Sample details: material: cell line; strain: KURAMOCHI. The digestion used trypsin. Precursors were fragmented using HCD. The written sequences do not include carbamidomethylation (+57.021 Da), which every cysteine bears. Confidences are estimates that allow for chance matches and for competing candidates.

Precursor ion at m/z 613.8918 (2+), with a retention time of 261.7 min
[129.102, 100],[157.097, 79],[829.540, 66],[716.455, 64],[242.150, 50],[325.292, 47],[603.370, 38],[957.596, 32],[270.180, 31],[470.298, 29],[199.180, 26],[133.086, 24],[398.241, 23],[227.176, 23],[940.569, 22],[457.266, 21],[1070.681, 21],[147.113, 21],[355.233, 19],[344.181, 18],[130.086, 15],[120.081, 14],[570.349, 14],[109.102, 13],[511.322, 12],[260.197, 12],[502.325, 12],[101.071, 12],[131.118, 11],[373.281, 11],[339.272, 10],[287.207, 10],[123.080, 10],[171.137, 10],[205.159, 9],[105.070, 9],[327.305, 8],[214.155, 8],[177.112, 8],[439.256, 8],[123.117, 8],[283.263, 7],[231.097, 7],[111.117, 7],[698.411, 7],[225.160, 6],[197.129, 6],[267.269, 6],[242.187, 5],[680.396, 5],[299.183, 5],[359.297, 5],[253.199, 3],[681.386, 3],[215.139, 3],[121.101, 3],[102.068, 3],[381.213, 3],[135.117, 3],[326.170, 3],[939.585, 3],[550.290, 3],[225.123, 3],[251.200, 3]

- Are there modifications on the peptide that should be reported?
  Yes, specifically carbamylation on the N-terminus.

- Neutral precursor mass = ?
  Evaluating 2 × (m/z − 1.00728) gives 1225.769 Da.

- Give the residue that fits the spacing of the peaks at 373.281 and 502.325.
  Delta = 129.044; match: glutamate (E) (residue mass 129.043).

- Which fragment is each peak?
  y1 +K: 147.113
y2 +I: 260.197
y3 +L: 373.281
y4 +E: 502.325
y5 +T: 603.370
y6 +I: 716.455
y7 +I: 829.540
y8 +Q: 957.596
y9 +L: 1070.681
b1 +[+43.0058]-I: 157.097
b2 +L: 270.180
b3 +Q: 398.241
b4 +I: 511.322
y1-NH3: 130.086
y8-H2O: 939.585
y8-NH3: 940.569
y8-H2O++: 470.298
b3-NH3: 381.213
a1: 129.102
a2: 242.187
internal-IT-H2O: 197.129
internal-II-CO: 199.180
internal-LQ-CO: 214.155
internal-IT: 215.139
internal-II: 227.176
internal-TE: 231.097
internal-LQ: 242.150
internal-ITE-H2O: 326.170
internal-ITE: 344.181
internal-LQI: 355.233
internal-IITE: 457.266
imm Q: 101.071

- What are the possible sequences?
  [+43.0058]-ILQIITELIK (secure)

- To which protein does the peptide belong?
  ATP-dependent RNA helicase DHX29 (DHX29, Q7Z478), residues 1356 to 1365.

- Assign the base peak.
  Peak m/z 129.102 -> a1: the first residue (I), charge 1+, minus CO.

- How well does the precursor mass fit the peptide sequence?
  The calculated m/z equals 613.8896; accordingly, the error equals +3.6 ppm.